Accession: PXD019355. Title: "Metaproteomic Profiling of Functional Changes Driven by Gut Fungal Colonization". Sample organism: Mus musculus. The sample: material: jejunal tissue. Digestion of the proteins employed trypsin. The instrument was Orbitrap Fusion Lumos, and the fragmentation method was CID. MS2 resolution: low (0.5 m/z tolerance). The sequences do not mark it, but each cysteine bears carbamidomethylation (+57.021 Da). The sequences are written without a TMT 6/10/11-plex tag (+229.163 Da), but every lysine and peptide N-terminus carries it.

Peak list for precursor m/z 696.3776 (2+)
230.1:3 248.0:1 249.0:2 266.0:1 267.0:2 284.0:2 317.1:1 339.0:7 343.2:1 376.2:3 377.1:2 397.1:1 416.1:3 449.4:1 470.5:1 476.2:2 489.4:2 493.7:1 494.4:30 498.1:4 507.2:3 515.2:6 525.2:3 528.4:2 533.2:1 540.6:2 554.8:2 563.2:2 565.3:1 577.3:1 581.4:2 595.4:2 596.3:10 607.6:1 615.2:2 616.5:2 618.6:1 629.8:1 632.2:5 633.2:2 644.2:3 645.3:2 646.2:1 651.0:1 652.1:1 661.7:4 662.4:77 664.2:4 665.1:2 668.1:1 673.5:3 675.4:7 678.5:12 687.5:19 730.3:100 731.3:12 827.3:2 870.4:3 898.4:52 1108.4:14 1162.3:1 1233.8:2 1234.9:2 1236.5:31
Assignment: LGQSDPAPLQH
Est. probability: 99%
Modifications: only the fixed ones
Theoretical neutral mass: 1390.7408 Da
Share of listed intensity explained: 72%
Cleavages seen: 5 of 10
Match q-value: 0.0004
Neutral mass: 1390.741 Da
Specificity: one end was not made by the enzyme
Peak annotations:
730.3 b5
662.4 y6
898.4 b7
1236.5 b10
494.4 y4
687.5 parent-H2O²⁺
1108.4 b9
731.3 b5 isotope
870.4 a7
525.2 y10²⁺
644.2 y6-H2O
284.0 y2
267.0 y2-NH3